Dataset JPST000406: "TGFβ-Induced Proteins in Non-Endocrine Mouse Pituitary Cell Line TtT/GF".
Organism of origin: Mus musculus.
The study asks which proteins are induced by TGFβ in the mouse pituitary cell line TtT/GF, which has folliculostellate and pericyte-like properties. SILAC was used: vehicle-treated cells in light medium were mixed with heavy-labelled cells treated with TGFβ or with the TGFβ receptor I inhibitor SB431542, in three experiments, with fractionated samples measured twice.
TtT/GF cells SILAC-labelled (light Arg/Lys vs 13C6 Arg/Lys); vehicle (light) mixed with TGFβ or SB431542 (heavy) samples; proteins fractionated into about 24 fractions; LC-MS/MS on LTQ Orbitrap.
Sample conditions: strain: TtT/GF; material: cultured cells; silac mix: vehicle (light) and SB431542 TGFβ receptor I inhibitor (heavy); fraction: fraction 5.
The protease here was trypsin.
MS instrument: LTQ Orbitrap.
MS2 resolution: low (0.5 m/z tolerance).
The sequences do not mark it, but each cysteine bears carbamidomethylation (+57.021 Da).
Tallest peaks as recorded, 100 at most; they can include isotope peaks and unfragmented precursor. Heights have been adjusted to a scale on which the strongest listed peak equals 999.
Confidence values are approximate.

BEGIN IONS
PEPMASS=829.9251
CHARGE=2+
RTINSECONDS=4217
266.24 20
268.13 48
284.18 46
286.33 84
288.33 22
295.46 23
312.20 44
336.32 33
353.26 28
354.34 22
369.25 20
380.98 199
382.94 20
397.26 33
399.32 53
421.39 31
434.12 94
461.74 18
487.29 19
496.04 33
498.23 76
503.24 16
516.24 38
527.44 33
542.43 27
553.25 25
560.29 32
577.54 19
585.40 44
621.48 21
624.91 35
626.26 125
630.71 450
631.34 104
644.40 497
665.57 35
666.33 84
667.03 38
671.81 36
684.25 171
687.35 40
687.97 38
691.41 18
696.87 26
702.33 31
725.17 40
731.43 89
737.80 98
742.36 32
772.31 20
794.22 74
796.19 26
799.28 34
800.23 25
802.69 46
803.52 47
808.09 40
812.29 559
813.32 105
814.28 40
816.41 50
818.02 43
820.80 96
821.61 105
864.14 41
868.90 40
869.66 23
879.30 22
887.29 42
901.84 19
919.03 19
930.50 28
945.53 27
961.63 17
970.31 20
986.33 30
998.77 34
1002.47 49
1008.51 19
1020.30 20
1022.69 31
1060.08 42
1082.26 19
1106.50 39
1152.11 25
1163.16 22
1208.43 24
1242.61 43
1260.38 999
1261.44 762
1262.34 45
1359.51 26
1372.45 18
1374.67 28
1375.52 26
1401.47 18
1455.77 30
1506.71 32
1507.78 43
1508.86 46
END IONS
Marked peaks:
- y2+, 284.18
- y3+, 397.26
- y4+, 560.29
- y6+, 803.52
- y9+, 1106.50
- y11+, 1260.38
- y11++, 630.71
- y13++, 737.80
- b3+, 286.33
- b4+, 399.32
- b14+, 1506.71
- y2-H2O+, 266.24
- y4-H2O+, 542.43
- y8-NH3+, 1002.47
- y11-H2O+, 1242.61
- b3-H2O+, 268.13
- prec-H2O++, 820.80
- y11+ isotope, 1261.44
Plausible peptides:
  ALTLPGSSENEYIMK(+6.02): 0.99
Modified residues: a heavy SILAC label on K15
Intensity explained: 41%
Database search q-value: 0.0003
Protein: Exportin-2 (Cse1l, Q9ERK4)
Residues the ladder does not order: A1-L2, P5-G6, S7-E9, N10-E11